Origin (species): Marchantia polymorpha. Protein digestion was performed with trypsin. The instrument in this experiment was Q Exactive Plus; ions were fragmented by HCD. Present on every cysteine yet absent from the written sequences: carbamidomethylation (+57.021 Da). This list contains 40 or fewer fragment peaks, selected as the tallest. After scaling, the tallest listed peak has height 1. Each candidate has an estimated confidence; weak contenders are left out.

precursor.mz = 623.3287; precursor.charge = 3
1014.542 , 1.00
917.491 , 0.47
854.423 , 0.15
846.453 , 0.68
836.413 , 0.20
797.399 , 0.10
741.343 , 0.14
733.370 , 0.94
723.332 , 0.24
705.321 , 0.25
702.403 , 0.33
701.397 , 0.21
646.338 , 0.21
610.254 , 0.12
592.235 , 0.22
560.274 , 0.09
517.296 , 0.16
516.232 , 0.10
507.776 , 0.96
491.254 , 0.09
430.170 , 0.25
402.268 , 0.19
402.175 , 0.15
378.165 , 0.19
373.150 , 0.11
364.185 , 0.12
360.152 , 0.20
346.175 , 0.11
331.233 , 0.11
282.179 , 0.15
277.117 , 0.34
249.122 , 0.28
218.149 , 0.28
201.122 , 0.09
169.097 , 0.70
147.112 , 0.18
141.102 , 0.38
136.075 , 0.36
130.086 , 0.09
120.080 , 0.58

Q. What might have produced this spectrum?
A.
- FETLSYLPALSQ(deam)DALAK, probability 0.99

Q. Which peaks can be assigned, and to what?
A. 1014.54 -> y10, 507.78 -> y10²⁺, 733.37 -> y7, 169.10 -> internal PA, 846.45 -> y8, 120.08 -> immonium F, 917.49 -> y9, 141.10 -> internal PA-CO, 136.08 -> immonium Y, 277.12 -> b2, 249.12 -> a2, 218.15 -> y2, 723.33 -> b6-H2O, 646.34 -> y6, 360.15 -> b3-H2O, 836.41 -> b7-H2O, 402.27 -> y4, 378.17 -> b3, 147.11 -> y1, 517.30 -> y5, 854.42 -> b7, 282.18 -> internal LPA, 741.34 -> b6, 364.19 -> internal LSY, 331.23 -> y3, 346.18 -> internal LSY-H2O, 130.09 -> y1-NH3, 560.27 -> b5-H2O, 201.12 -> y2-NH3

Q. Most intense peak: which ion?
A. The ion y10 gives the peak at m/z 1014.542; it corresponds to the last 10 residues (PALSQDALAK), charge 1+.

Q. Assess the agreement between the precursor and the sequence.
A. Theoretical m/z 623.3278; mass error +1.5 ppm.

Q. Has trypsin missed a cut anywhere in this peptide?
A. Missed sites: 0.

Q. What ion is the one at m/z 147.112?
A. Ion: y1. m/z: 147.112. Corresponds to the last residue (K), charge 1+.